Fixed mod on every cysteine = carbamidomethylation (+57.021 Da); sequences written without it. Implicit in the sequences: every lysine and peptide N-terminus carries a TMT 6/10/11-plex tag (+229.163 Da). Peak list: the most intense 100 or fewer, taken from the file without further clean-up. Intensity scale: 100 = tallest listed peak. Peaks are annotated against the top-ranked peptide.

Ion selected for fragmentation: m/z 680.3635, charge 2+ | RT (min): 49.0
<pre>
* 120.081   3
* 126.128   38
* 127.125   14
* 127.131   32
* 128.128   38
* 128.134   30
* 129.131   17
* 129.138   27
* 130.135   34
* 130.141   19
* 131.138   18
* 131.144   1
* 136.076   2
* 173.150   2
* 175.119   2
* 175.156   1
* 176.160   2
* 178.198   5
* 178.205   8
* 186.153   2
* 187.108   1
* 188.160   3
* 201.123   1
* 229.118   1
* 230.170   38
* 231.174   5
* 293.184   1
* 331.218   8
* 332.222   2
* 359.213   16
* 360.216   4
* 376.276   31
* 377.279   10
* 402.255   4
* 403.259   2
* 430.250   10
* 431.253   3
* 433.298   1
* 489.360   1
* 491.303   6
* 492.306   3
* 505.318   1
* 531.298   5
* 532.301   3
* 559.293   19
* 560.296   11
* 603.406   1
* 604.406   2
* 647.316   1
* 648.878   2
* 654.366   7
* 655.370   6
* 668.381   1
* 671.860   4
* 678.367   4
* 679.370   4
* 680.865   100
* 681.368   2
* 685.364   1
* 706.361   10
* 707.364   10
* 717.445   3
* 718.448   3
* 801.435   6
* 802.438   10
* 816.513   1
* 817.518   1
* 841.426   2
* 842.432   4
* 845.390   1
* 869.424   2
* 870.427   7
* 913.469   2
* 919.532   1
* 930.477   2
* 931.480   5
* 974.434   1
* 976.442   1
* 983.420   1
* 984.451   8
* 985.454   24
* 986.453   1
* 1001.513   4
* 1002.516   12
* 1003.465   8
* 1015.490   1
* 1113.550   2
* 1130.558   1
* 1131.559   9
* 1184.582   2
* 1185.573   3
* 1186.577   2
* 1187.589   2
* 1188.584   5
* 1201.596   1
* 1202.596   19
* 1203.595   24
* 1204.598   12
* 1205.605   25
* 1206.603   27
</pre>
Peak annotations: 120.081 is imm F, 126.128 is tag reporter, 127.125 is tag reporter, 127.131 is tag reporter, 128.128 is tag reporter, 128.134 is tag reporter, 129.131 is tag reporter, 129.138 is tag reporter, 130.135 is tag reporter, 130.141 is tag reporter, 131.138 is tag reporter, 131.144 is tag reporter, 136.076 is imm Y, 230.170 is tag ion, 231.174 is tag ion+i, 331.218 is a_1, 332.222 is a_1+i, 359.213 is b_1, 360.216 is b_1+i, 376.276 is y_1, 377.279 is y_1+i, 402.255 is a_2, 403.259 is a_2+i, 430.250 is b_2, 431.253 is b_2+i, 491.303 is y_2, 492.306 is y_2+i, 531.298 is a_3, 532.301 is a_3+i, 559.293 is b_3, 560.296 is b_3+i, 654.366 is y_3, 655.370 is y_3+i, 678.367 is a_4, 706.361 is b_4, 801.435 is y_4, 841.426 is a_5, 869.424 is b_5, 930.477 is y_5, 984.451 is b_6, 1001.513 is y_6
Proposed peptide: EAEFYDK
Chance of being right: 99%
Other candidates: none in contention
PTMs: only the fixed ones
Elemental formula: C57[13C]8H96N10[15N]2O19
Calculated mass: 1358.7124 Da
Precursor mass error: +0.1 ppm
Protein: Zinc finger FYVE domain-containing protein 21 (Zfyve21, Q8VCM3)
Residues: 106-112
Order not fixed by the main ion series: none

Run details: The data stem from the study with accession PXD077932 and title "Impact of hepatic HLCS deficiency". The sample analysed here came from Mus musculus. Conditions of this sample: run type: fraction series; material: liver; genotype: Hlcs floxed; time: 24 h fasted; tmt mix: eGFP-injected control and iCre-injected Hlcs liver knockout; fraction: 19. Protease used: trypsin. MS instrument: Orbitrap Fusion Lumos | fragmentation: HCD.